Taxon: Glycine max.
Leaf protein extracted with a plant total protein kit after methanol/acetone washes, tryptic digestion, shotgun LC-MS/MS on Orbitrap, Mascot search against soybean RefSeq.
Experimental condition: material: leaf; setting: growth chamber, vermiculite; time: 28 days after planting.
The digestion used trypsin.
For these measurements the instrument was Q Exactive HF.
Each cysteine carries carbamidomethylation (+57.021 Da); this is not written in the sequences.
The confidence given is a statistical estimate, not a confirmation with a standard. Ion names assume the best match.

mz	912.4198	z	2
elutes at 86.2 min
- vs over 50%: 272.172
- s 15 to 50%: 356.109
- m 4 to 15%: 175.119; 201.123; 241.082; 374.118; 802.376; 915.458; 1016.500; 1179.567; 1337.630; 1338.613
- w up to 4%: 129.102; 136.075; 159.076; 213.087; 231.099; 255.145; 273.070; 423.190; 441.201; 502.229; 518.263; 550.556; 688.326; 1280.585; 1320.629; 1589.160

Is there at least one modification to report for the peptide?
Nope.

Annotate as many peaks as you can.
175.12: y1 +R, 272.17: y2 +P, 502.23: y4 +DD, 688.33: y6 +SV, 802.38: y7 +N, 915.46: y8 +I, 1016.50: y9 +T, 1179.57: y10 +Y, 1337.63: y12 +GT, 374.12: b3 +EED, 255.15: y2-NH3, 241.08: b2-H2O, 356.11: b3-H2O, 231.10: a2, 159.08: internal-GT, 213.09: internal-DP, 423.19: internal-GTYT, 136.08: imm(Y)

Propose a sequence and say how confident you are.
1. EEDIGTYTINSVDDPR, 99%

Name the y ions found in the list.
y1, y2, y4, y6, y7, y8, y9, y10 and y12.

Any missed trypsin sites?
It has none.

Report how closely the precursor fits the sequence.
Since the calculated m/z is 912.4183, the error works out to +1.6 ppm.